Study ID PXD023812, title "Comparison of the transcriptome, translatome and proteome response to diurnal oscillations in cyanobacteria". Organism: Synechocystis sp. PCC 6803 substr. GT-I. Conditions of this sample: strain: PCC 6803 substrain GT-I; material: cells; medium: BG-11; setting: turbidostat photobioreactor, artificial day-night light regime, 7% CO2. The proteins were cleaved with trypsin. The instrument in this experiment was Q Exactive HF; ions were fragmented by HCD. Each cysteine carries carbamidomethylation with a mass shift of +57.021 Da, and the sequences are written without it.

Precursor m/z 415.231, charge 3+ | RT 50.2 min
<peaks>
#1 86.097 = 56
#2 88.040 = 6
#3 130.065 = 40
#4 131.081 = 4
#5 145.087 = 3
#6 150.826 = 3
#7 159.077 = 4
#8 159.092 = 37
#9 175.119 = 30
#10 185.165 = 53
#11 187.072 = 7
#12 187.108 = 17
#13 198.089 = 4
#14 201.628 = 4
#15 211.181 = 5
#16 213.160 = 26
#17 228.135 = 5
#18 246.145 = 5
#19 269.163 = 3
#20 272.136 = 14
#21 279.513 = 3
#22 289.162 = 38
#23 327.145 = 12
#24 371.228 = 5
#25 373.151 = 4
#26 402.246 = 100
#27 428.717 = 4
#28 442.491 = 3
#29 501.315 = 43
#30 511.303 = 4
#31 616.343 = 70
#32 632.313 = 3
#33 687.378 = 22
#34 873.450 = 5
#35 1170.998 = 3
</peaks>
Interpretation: VIGTWADVLNR [99%]
Modified residues: none; Formula: C56H90N16O16; Matched intensity: 84%; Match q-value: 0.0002; Protein: Photosystem II protein D1 2 (psbA2, P16033); Position in protein: 313-323; Organism: Synechocystis sp.; Neutral mass: 1242.671 Da; Stretches of unproven order: V1-I2, G3-T4
Annotated peaks: Imm-L/I at 86.097, Imm-D at 88.040, int. GT-CO at 131.081, y2^2 at 145.087, int. GT at 159.077, Imm-W at 159.092, y1 at 175.119, a2 at 185.165, int. AD at 187.072, y3^2 at 201.628, b2 at 213.160, int. LN at 228.135, y2-NH3 at 272.136, y2 at 289.162, b4 at 371.228, int. WAD at 373.151, y3 at 402.246, y7-NH3^2 at 428.717, y4 at 501.315, y5 at 616.343, y6 at 687.378, y7 at 873.450